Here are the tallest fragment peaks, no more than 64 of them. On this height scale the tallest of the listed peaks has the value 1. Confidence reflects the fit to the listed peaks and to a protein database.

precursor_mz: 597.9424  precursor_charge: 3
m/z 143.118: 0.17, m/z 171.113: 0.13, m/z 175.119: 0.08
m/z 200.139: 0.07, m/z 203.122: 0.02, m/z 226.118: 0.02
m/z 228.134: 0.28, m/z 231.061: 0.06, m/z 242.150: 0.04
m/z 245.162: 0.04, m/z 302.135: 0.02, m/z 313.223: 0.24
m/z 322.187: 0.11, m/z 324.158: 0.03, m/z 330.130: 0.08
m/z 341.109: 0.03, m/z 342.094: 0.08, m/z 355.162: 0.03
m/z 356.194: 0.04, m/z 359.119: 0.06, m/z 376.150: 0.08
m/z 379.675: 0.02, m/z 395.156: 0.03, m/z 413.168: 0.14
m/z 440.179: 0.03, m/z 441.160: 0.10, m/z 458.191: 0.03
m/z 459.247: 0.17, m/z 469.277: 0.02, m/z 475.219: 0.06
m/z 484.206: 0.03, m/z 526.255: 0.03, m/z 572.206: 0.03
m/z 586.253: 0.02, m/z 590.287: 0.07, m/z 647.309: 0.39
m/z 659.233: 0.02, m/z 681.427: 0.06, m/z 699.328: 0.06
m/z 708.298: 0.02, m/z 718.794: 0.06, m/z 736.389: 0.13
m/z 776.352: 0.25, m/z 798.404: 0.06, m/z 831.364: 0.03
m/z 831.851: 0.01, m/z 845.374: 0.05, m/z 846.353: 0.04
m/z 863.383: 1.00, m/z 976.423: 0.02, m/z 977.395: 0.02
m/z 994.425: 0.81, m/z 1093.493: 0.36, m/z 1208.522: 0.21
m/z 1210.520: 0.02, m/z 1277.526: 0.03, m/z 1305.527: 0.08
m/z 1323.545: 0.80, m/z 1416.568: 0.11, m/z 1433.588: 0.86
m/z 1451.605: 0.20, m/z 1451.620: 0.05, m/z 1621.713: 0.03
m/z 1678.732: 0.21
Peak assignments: 175.12 -> y1 +R | 322.19 -> y2 +F | 459.25 -> y3 +H | 590.29 -> y4 +M | 647.31 -> y5 +G | 324.16 -> y5²⁺ | 776.35 -> y6 +E | 863.38 -> y7 +S | 994.43 -> y8 +M | 1093.49 -> y9 +V | 1208.52 -> y10 +D | 1323.55 -> y11 +N[+0.9840] | 1451.61 -> y12 +Q | 1621.71 -> y14 +GI | 1678.73 -> y15 +G | 171.11 -> b2 +IG | 228.13 -> b3 +G | 469.28 -> b5 +IQ | 699.33 -> b7 +N[+0.9840]D | 798.40 -> b8 +V | 379.68 -> y6-H2O²⁺ | 845.37 -> y7-H2O | 846.35 -> y7-NH3 | 976.42 -> y8-H2O | 977.40 -> y8-NH3 | 1305.53 -> y11-H2O | 1433.59 -> y12-H2O | 831.36 -> y15-NH3²⁺ | 143.12 -> a2 | 200.14 -> a3 | 231.06 -> int(N[+0.9840]D) | 242.15 -> int(IQ) | 330.13 -> int(N[+0.9840]DV) | 356.19 -> int(GGIQ) | 359.12 -> int(QN[+0.9840]D) | 458.19 -> int(QN[+0.9840]DV)
Suggested sequence: IGGIQN[+0.9840]DVMSEGMHFR
Conf.: secure
Not ruled out: nothing close
Calculated monoisotopic mass: 1790.8080 Da | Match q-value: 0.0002 | Organism: Trichoplusia ni | Order not fixed by the main ion series: none

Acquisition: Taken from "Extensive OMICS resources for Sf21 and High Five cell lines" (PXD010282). Species in the dataset: Spodoptera frugiperda and Trichoplusia ni. Conditions of this sample: strain: High Five; material: cells; extract: tryptic peptides, high pH reversed-phase prefractionated; method: MaxQuant Andromeda peak list, HCD FTMS. The digesting enzyme was trypsin. The peak lists were processed by MaxQuant, which moves fragments of known charge to their 1+ m/z.